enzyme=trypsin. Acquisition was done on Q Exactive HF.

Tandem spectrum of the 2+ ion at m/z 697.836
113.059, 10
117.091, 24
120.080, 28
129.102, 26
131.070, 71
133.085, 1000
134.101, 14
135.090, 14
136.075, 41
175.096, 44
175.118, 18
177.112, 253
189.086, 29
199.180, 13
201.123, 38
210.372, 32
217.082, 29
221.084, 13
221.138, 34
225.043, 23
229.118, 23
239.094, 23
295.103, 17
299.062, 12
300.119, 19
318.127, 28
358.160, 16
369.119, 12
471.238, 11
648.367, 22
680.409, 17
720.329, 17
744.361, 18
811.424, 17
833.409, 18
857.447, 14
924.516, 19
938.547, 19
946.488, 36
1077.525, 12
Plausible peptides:
1) SETMILRDPFDA: 0.90
Modifications: none
Molecular formula: C60H95N15O21S
Monoisotopic mass: 1393.6548 Da
Intensity explained: 10%
Stretches of unproven order: S1-E2, R7-A12
Interpreted peaks: y8 946.488; a2 189.086; b2 217.082; b3 318.127; imm(F) 120.080; b3-H2O 300.119; y7 833.409; y6 720.329; y9 1077.525